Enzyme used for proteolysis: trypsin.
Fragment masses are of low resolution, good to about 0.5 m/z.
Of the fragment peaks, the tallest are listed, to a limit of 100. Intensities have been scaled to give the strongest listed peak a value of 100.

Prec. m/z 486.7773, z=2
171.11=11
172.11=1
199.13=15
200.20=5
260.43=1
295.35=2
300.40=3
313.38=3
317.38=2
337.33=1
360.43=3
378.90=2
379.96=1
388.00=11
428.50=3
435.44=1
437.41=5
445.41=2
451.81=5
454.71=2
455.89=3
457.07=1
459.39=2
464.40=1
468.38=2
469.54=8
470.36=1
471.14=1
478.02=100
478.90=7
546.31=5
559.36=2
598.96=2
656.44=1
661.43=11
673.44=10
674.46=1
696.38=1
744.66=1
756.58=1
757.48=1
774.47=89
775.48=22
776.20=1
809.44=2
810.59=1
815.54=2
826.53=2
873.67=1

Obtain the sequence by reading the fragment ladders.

Taking the precursor at m/z 486.7773 with its charge of 2+, we get a neutral mass of 971.540 Da.

y series | from C-terminus | start H2O + H+ (19.018):
y 445.41: +426.39 = unidentified residues
y 673.44: +228.03 = a gap, perhaps D + L/I, or E + V, or M + P, or N + N
y 774.47: +101.03 = T
From the last y ion to the intact peptide (MH+): 198.08 = a gap, perhaps P + T, or V + V

b ions: N-terminus first, starting mass one proton (1.007):
b2 199.13: +198.12 = a gap, perhaps P + T, or V + V
b 826.53: +627.40 = unidentified residues
Taking water and the last b ion from MH+ leaves 128.01 = K/Q

Across the two ladders, b 826.53 to the complement of y 445.41: 298.39 = unidentified residues

Sequence with mass gaps: [198.12]T[228.03][298.39](K/Q).

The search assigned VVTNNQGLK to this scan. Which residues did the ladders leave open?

The gap of 198.12 is VV, calculated 198.137.
The gap of 228.03 is NN, calculated 228.086.
The gap of 298.39 is QGL, calculated 298.164.
The peptide's calculated mass is 971.540 Da.

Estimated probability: 99%
Assigned peaks: [(478.02, "p-H2O++"), (774.47, "y(7)"), (775.48, "y(7) iso1"), (199.13, "b(2)"), (171.11, "a(2)"), (388.00, "y(7)++"), (673.44, "y(6)"), (437.41, "y(8)++"), (826.53, "b(8)"), (445.41, "y(4)"), (674.46, "y(6) iso1")]